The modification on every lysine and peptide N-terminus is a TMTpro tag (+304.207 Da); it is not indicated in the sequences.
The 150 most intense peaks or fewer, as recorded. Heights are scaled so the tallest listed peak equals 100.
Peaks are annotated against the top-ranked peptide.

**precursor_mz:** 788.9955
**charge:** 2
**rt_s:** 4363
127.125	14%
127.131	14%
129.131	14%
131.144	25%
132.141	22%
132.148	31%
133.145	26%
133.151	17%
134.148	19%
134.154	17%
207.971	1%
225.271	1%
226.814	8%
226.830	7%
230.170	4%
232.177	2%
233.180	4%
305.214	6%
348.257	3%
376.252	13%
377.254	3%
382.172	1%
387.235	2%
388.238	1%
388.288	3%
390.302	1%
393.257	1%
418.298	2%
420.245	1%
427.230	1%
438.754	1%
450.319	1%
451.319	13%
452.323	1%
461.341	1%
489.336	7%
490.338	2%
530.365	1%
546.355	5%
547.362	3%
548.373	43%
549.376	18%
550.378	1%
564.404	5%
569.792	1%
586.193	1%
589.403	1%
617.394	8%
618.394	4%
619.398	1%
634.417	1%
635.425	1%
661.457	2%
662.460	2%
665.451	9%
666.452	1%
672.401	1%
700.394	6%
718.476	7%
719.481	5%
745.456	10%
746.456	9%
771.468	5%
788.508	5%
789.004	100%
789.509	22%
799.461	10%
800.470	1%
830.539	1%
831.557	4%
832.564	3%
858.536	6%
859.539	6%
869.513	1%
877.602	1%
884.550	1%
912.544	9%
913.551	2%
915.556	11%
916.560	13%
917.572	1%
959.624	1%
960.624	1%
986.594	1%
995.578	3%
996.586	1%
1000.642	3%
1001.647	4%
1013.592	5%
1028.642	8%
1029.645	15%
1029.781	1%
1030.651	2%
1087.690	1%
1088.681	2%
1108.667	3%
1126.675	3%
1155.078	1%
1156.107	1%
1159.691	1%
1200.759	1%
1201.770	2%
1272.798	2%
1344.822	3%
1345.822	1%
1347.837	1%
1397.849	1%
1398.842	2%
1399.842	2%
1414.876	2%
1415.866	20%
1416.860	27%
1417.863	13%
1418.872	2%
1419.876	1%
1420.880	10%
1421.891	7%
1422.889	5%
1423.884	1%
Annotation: 789.004 is parent 2+ isotope; 548.373 is y2; 132.148 is tag reporter; 133.145 is tag reporter; 131.144 is tag reporter; 132.141 is tag reporter; 789.509 is parent 2+ 2nd isotope; 134.148 is tag reporter; 549.376 is y2 isotope; 133.151 is tag reporter; 134.154 is tag reporter; 1029.645 is b8 isotope; 127.131 is tag reporter; 129.131 is tag reporter; 127.125 is tag reporter; 451.319 is y1; 376.252 is b1; 916.560 is b7 isotope; 915.556 is b7; 745.456 is b5; 746.456 is b5 isotope; 1028.642 is b8; 617.394 is b4; 718.476 is y4; 489.336 is b2; 305.214 is tag ion; 859.539 is b6 isotope; 858.536 is b6; 546.355 is b3; 788.508 is parent 2+; 719.481 is y4 isotope; 831.557 is y5; 1001.647 is a8 isotope; 618.394 is b4 isotope; 832.564 is y5 isotope; 348.257 is a1; 547.362 is b3 isotope; 1108.667 is b9-NH3; 377.254 is b1 isotope; 1000.642 is a8; 661.457 is y3; 1030.651 is b8 2nd isotope; 490.338 is b2 isotope; 1201.770 is y9 isotope; 662.460 is y3 isotope; 960.624 is y6 isotope; 1087.690 is y8; 959.624 is y6; 830.539 is a6; 589.403 is a4; 452.323 is y1 isotope; 461.341 is a2; 619.398 is b4 2nd isotope; 550.378 is y2 2nd isotope; 1200.759 is y9; 530.365 is y2-H2O
Call: ALGAQLGLPK via the M+1 peak
P(correct): 90%
Not ruled out: none found
Mods: only the fixed ones | Monoisotopic mass: 1575.0005 Da | Bond coverage: 9 of 9 | Source protein: GMP synthase [glutamine-hydrolyzing] (guaA, Q6MLD2) | Observed mass: 1575.976 Da (M+1 peak) | Order not fixed by the main ion series: none

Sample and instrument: The proteins underwent trypsin digestion. The spectra were recorded on Orbitrap Fusion Lumos.